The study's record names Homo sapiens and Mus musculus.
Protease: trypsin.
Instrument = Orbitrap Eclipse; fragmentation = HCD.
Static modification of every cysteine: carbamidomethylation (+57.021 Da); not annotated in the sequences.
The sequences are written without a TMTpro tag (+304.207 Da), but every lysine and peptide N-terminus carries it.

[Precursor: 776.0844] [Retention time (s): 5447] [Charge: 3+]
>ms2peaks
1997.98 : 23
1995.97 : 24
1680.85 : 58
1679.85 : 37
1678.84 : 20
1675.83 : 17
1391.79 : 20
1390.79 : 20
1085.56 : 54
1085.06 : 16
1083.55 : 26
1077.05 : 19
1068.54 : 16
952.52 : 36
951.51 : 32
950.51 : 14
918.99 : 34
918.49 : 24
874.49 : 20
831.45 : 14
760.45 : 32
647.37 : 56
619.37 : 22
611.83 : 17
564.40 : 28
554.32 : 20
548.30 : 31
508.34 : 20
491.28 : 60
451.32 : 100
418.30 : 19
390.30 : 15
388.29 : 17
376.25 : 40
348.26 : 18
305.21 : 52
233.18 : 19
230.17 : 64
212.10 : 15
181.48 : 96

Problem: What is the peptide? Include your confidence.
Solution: AN[Deamidated]GVLNTEDREEEIK (confidence 99%)

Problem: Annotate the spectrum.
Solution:
451.32: y1
491.28: b2
647.37: b4
305.21: tag ion
376.25: b1
918.99: y13++ isotope
760.45: b5
548.30: b3
564.40: y2
918.49: y13++
619.37: a4
554.32: y6++
874.49: b6
348.26: a1
611.83: y7++

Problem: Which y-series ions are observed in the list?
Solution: y1, y2, y6, y7 and y13.

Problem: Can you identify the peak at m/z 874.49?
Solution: mz=874.49; ion=b6; description=the first 6 residues (ANGVLN), charge 1+

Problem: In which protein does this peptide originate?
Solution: ERC protein 2 (ERC2, O15083, Homo sapiens), residues 406 to 420 (other genes whose proteins hold it: 1).

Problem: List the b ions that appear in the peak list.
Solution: b1, b2, b3, b4, b5 and b6.